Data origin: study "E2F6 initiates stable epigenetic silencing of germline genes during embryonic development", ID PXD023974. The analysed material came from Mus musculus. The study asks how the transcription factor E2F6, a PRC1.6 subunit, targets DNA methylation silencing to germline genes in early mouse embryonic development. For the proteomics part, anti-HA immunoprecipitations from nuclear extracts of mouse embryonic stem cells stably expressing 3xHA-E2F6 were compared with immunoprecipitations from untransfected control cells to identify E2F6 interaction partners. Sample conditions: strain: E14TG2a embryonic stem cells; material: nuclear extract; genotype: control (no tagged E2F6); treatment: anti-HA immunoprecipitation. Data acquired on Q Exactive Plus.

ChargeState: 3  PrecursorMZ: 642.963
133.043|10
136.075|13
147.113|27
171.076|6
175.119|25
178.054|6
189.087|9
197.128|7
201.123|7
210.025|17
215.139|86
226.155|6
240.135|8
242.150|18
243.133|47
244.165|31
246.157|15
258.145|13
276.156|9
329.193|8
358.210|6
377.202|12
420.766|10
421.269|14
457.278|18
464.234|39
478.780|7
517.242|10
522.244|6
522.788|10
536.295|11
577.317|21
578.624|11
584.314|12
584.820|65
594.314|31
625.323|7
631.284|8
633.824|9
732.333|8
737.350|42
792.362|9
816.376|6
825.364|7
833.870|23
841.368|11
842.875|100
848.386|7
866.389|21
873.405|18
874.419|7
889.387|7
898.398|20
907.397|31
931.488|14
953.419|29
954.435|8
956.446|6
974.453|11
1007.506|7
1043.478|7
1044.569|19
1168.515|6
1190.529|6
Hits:
  LETSRGDGGTSEC[+57.0215]LSTEK, 99%
Modifications: carbamidomethylation on C13; Calculated monoisotopic mass: 1925.8636 Da; Bonds covered: 13 of 17; From protein: Zinc finger protein 518B (Znf518b, B2RRE4); Precursor neutral mass: 1925.867 Da
Marked peaks:
133.043	imm(C(cam))
147.113	y1
171.076	internal-TS-H2O
189.087	internal-TS
201.123	internal-LS
215.139	a2
243.133	b2
258.145	y2-H2O
276.156	y2
377.202	y3
464.234	y4
522.244	b11-H2O 2+
577.317	y5
737.350	y6
816.376	b8
833.870	y16-H2O 2+
842.875	y16 2+
848.386	y7-H2O
866.389	y7
873.405	b9
874.419	b9 iso1
898.398	y17-H2O 2+
907.397	y17 2+
953.419	y8
954.435	y8 iso1
956.446	b10-H2O
974.453	b10
1043.478	b11-H2O
1168.515	y11
1190.529	b12